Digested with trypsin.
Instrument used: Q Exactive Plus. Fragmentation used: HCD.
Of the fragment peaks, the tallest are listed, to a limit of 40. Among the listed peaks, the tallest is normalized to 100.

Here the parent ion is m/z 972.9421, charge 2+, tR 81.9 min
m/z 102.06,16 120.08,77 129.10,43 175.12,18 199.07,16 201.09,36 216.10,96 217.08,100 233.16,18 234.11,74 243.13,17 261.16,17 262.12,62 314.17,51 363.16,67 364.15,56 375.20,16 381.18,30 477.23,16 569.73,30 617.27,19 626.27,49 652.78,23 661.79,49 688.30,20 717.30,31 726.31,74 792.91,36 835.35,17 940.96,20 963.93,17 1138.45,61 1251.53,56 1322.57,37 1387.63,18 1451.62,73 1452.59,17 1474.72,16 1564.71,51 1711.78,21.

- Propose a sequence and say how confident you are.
  TAKEEEM(+15.99)SSEIAELFNT (99%)

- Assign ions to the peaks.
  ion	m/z
y(1)-H2O	102.06
immonium F	120.08
internal AE	201.09
y(2)-H2O	216.10
y(2)-NH3	217.08
internal LF-CO	233.16
y(2)	234.11
internal EI	243.13
internal LF	261.16
internal FN	262.12
internal EIA	314.17
y(3)-H2O	363.16
y(3)-NH3	364.15
internal LFN	375.20
y(3)	381.18
y(4)-NH3	477.23
b(10)++	569.73
b(11)-H2O++	617.27
b(11)++	626.27
b(12)-H2O++	652.78
b(12)++	661.79
b(6)	688.30
b(13)-H2O++	717.30
b(13)++	726.31
b(7)	835.35
p-H2O++	963.93
b(10)	1138.45
b(11)	1251.53
b(12)	1322.57
b(13)	1451.62
b(14)	1564.71
b(15)	1711.78

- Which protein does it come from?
  Uncharacterized protein (Mp_6g12270, A0AAF6BR66), residues 240 to 256.

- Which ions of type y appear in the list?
  y2 and y3.